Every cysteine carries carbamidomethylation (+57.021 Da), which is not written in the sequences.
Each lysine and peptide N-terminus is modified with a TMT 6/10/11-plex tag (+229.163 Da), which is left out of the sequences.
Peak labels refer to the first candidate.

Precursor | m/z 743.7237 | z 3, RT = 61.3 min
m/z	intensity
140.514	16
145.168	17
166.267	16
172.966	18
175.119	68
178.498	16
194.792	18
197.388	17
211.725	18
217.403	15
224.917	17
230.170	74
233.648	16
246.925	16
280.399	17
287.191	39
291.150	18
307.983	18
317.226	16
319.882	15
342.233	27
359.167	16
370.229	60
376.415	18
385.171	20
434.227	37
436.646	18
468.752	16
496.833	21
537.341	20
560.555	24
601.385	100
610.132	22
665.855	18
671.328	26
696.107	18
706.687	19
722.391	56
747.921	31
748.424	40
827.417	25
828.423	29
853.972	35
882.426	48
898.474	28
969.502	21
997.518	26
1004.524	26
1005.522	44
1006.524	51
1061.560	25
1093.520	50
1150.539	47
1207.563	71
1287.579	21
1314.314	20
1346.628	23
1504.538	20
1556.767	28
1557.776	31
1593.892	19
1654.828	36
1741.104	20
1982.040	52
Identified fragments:
175.119 y1 +R
671.328 y7
882.426 y10 +PGG
1093.520 y13 +PGG
1150.539 y14 +G
1207.563 y15 +G
898.474 y20++
287.191 b1 +G
434.227 b2 +M[Oxidation]
370.229 b2-CH4SO
665.855 b12-NH3++
722.391 precursor-CH4SO+++
230.170 intact tag
Candidates:
1) GM[Oxidation]PPPLR[Dimethyl]GGPGGPGGPGGPMGR (doubtful, 35%)

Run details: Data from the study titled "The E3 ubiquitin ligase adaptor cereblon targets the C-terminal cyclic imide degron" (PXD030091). Species in the dataset: Homo sapiens and Bos taurus. Recorded for this sample: strain: MM.1S; material: cells. Protein digestion was performed with trypsin. Instrument: Orbitrap Fusion Lumos (fragmentation by HCD).